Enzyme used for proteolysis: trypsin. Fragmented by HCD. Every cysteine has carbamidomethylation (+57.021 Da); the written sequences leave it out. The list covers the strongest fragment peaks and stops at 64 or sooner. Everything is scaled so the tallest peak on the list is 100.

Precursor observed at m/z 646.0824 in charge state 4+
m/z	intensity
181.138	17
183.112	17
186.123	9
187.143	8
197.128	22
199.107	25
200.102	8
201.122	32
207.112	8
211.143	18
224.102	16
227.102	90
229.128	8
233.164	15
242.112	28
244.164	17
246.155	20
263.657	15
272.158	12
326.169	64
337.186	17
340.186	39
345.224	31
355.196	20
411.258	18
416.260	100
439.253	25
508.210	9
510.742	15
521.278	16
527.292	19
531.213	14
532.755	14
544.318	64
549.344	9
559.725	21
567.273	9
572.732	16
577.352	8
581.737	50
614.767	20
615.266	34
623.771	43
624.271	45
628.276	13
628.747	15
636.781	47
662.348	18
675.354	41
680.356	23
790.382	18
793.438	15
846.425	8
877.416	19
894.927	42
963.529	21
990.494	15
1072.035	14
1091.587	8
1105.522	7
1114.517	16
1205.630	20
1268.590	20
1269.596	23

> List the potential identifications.
IPEVPGSLPASHKYDLSDMQAVAR (firm, 99%)

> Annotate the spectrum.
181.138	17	unknown
183.112	17	unknown
186.123	9	unknown
187.143	8	unknown
197.128	22	unknown
199.107	25	unknown
200.102	8	unknown
201.122	32	unknown
207.112	8	unknown
211.143	18	b2
224.102	16	int. PGS-18
227.102	90	unknown
229.128	8	y2-17
233.164	15	unknown
242.112	28	int. PGS
244.164	17	unknown
246.155	20	y2
263.657	15	unknown
272.158	12	unknown
326.169	64	int. PEV
337.186	17	unknown
340.186	39	b3
345.224	31	y3
355.196	20	int. PGSL
411.258	18	a4
416.260	100	y4
439.253	25	b4
508.210	9	unknown
510.742	15	unknown
521.278	16	int. PASHK
527.292	19	y5-17
531.213	14	unknown
532.755	14	unknown
544.318	64	y5
549.344	9	unknown
559.725	21	unknown
567.273	9	int. PEVPGS
572.732	16	unknown
577.352	8	unknown
581.737	50	unknown
614.767	20	unknown
615.266	34	unknown
623.771	43	unknown
624.271	45	unknown
628.276	13	unknown
628.747	15	unknown
636.781	47	unknown
662.348	18	b7-18
675.354	41	y6
680.356	23	b7
790.382	18	y7
793.438	15	b8
846.425	8	unknown
877.416	19	y8
894.927	42	y16(2+)
963.529	21	unknown
990.494	15	y9
1072.035	14	y20(2+)
1091.587	8	unknown
1105.522	7	y10
1114.517	16	unknown
1205.630	20	unknown
1268.590	20	y11
1269.596	23	y11 iso1

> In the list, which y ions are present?
y2, y3, y4, y5, y6, y7, y8, y9, y10, y11, y16 and y20.

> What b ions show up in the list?
b2, b3, b4, b7 and b8.

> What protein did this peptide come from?
Beta-1,3-galactosyl-O-glycosyl-glycoprotein beta-1,6-N-acetylglucosaminyltransferase (GCNT1, Q02742), residues 329 to 352.

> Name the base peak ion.
The annotation at m/z 416.260 is y4, which stands for the last 4 residues (AVAR), charge 1+.